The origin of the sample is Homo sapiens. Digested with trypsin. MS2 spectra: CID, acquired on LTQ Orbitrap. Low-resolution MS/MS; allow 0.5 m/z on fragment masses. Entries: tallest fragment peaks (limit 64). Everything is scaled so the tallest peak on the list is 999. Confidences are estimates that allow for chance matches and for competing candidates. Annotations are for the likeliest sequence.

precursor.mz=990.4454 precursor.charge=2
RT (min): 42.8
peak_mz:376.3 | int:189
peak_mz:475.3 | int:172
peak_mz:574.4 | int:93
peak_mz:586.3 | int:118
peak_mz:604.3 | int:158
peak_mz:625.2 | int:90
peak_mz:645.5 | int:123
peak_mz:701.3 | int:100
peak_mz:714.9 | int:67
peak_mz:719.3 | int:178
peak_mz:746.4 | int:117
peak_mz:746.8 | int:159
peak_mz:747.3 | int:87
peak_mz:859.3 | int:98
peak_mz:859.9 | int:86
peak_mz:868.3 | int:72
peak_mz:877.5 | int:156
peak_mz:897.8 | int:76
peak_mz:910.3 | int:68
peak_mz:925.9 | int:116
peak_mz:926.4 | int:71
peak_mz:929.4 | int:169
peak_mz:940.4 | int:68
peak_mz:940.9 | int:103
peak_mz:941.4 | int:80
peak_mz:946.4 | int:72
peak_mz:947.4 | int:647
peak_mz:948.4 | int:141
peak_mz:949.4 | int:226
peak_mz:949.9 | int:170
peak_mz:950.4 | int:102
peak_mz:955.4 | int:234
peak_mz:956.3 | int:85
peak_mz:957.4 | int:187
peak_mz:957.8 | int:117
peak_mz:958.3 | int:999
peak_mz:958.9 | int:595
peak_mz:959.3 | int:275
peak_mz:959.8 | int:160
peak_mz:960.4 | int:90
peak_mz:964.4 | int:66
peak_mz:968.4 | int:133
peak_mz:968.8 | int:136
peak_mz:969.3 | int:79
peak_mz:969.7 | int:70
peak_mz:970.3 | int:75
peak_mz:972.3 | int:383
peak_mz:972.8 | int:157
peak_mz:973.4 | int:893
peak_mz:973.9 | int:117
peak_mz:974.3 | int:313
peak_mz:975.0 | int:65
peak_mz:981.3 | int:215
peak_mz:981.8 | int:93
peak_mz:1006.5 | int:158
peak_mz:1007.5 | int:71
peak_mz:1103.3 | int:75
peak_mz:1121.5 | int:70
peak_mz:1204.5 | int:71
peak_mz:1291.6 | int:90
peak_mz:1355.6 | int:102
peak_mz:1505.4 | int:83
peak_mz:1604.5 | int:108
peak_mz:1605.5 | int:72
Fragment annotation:
m/z 376.3: y1
m/z 475.3: y2
m/z 574.4: y3
m/z 625.2: b5
m/z 645.5: y4
m/z 746.4: y5
m/z 746.8: y11(2+)
m/z 859.3: b7
m/z 868.3: y13(2+)
m/z 877.5: y6
m/z 925.9: y14(2+)
m/z 946.4: a8
m/z 981.3: prec-H2O(2+)
m/z 1006.5: y7
m/z 1007.5: y7 M+1
m/z 1103.3: b9
m/z 1121.5: y8
m/z 1355.6: y10
m/z 1604.5: b14
m/z 1605.5: b14 M+1
Leading candidate: [Acetyl]-SDQDHSM[Oxidation]DEMTAVVK[TMT6plex] - confident, 99%
Mods: acetylation on the N-terminus, oxidation on M7 and a TMT 6/10/11-plex tag on K15; Formula: C77[13C]4H131N20[15N]O32S2; Calculated monoisotopic mass: 1978.8815 Da; Mass error: -2.7 ppm; Share of listed intensity explained: 22%; Backbone bonds with an ion: 12 of 14; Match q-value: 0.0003; Protein: Transcription factor Sp1 (SP1, P08047); Protein's organism: Homo sapiens; Observed mass: 1978.876 Da